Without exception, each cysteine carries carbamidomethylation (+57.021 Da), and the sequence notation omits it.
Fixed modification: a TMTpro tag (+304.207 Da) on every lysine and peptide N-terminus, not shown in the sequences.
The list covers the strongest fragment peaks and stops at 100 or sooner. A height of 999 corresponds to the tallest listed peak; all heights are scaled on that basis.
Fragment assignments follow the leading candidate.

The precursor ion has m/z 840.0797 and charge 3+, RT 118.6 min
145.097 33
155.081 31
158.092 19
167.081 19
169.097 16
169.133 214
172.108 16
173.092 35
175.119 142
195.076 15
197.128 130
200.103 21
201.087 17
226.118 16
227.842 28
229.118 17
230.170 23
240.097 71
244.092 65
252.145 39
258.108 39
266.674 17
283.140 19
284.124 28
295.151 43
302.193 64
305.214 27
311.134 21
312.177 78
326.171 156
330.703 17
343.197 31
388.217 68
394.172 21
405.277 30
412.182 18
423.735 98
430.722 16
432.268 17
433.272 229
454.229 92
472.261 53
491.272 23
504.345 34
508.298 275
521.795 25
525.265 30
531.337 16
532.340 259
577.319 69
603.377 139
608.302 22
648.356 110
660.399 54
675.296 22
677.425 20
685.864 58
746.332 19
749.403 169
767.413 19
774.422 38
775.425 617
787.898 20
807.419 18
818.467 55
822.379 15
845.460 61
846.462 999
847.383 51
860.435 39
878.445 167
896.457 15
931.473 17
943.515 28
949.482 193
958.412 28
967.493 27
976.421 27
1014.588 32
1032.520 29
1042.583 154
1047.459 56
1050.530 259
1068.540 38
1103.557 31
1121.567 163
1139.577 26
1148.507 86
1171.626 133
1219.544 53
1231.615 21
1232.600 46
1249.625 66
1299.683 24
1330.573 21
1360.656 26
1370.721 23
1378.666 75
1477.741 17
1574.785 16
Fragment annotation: y1 +R at 175.119; y2 +H at 312.177; y4 +PV at 508.298; y5 +S(+79.97) at 675.296; y6 +A at 746.332; y7 +T at 847.383; y8 +E at 976.421; y9 +A at 1047.459; y10 +T at 1148.507; y11 +A at 1219.544; b1 +Q at 433.272; b2 +V at 532.340; b3 +A at 603.377; b4 +G at 660.399; b5 +D at 775.425; b6 +A at 846.462; b7 +P at 943.515; b8 +V at 1042.583; b9 +E at 1171.626; b10 +Q at 1299.683; b11 +A at 1370.721; y1-NH3 at 158.092; y2-NH3 at 295.151; y4-NH3 at 491.272; y5-H3PO4 at 577.319; y6-H3PO4 at 648.356; y7-H3PO4 at 749.403; y8-H3PO4 at 878.445; y8-H2O at 958.412; y9-H3PO4 at 949.482; y10-H3PO4 at 1050.530; y11-H3PO4 at 1121.567; y12-H3PO4 at 1249.625; y12-NH3 at 1330.573; y13-H3PO4 at 1378.666; y14-H3PO4 at 1477.741; y15-H3PO4 at 1574.785; y15-H3PO4(2+) at 787.898; a1 at 405.277; a2 at 504.345; a6 at 818.467; a8 at 1014.588; precursor-H3PO4(3+) at 807.419; int(AT-CO) at 145.097; int(AT-H2O) at 155.081; int(AP) at 169.097; int(PV-CO) at 169.133; int(QA-CO) at 172.108; int(AT) at 173.092; int(PV) at 197.128; int(QA) at 200.103; int(AE) at 201.087; int(VE) at 229.118; int(EQ-H2O) at 240.097; int(AGD) at 244.092; int(EQ) at 258.108; int(DAP) at 284.124; int(PVE) at 326.171; int(PVEQ) at 454.229; int(PVEQA) at 525.265; tag ion at 305.214
Assignment: QVAGDAPVEQATAETAS(+79.97)PVHR (very strong)
Formula: C97[13C]7H170N29[15N]2O39P
Mass error: -0.5 ppm
Bond coverage: 19 of 20
Protein: Ras-responsive element-binding protein 1 (RREB1, Q92766)
Residues: 1304-1324
Protein's organism: Homo sapiens
Measured neutral mass: 2517.217 Da
Residues whose order the peaks leave open: P18-V19

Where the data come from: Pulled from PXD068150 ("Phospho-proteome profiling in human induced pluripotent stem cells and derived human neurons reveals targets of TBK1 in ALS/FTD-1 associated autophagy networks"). Sample source (organism): Homo sapiens. The sample: method: TMTpro 18-plex, Orbitrap HCD MS2. Proteolytic enzyme: trypsin. Fragmentation method: HCD.